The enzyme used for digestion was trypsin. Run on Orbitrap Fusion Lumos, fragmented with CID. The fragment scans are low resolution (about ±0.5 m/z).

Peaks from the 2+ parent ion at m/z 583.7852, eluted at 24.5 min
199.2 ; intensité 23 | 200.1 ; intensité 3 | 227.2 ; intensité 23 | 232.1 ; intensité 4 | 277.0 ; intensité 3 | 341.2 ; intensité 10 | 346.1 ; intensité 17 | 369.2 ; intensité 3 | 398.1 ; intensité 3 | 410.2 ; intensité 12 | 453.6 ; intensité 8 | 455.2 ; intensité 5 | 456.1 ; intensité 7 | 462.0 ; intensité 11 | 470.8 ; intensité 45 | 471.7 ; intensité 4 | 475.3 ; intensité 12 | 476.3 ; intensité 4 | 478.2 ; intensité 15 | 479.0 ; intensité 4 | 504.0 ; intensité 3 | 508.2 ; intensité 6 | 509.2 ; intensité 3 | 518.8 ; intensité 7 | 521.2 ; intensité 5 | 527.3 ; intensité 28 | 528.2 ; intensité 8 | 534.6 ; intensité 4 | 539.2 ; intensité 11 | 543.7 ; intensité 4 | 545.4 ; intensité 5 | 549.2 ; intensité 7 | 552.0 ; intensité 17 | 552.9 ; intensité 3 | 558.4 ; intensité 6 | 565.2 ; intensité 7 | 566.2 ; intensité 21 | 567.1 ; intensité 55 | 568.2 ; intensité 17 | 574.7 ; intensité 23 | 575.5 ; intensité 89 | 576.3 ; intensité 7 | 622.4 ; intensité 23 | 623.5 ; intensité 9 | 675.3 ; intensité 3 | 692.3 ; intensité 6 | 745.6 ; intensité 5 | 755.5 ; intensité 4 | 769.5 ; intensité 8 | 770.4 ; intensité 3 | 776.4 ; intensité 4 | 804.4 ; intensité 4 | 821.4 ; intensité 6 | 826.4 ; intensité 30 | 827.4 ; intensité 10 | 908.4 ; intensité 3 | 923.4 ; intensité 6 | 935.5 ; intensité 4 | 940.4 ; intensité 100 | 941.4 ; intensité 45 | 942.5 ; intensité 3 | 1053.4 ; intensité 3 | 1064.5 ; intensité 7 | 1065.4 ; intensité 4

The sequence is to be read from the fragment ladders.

With m/z 583.7852 and charge 2+, the precursor has a neutral mass of 1165.556 Da.

Stepping through the y ions from the C-terminus, beginning from water plus a proton (19.018):
y2 232.1: +213.1 = a gap that may be G + R, or N + V (this step gives no order)
y3 346.1: +114.0 = N
y4 475.3: +129.2 = E
y5 622.4: +147.1 = F
y7 826.4: +204.0 = a gap that may be C + T, or F + G, or G + M(+15.99) (this step gives no order)
y8 940.4: +114.0 = N
y9 1053.4: +113.0 = L/I
MH+ exceeds the last y ion by 113.2, corresponding to L/I

b ladder from the N-terminus, baseline proton = 1.007:
b2 227.2: +226.2 = a gap that may be E + P, or L/I + L/I (this step gives no order)
b3 341.2: +114.0 = N
b ion 692.3: +351.1 = residues not identified by this step
b ion 821.4: +129.1 = E
b ion 935.5: +114.1 = N
(MH+ - H2O) less the final b ion: 213.1 = a gap that may be G + R, or N + V (this step gives no order)

Together the steps give LLN[204.0 Da]FEN[213.1 Da], with each open stretch written as its mass. Read L as L or I.

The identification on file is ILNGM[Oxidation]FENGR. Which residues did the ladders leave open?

- GM[Oxidation]: calculated 204.057, observed 204.0
- GR: calculated 213.123, observed 213.1
The peptide's calculated mass is 1165.555 Da.

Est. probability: 99%
What each peak is: 232.1 is y2+, 346.1 is y3+, 475.3 is y4+, 622.4 is y5+, 826.4 is y7+, 940.4 is y8+, 470.8 is y8++, 1053.4 is y9+, 227.2 is b2+, 341.2 is b3+, 692.3 is b6+, 821.4 is b7+, 935.5 is b8+, 923.4 is y8-NH3+, 675.3 is b6-NH3+, 804.4 is b7-NH3+, 199.2 is a2+, 527.3 is b5-H2O+ or y9++, 574.7 is p-H2O++, 476.3 is y4+ isotope, 623.5 is y5+ isotope, 827.4 is y7+ isotope, 941.4 is y8+ isotope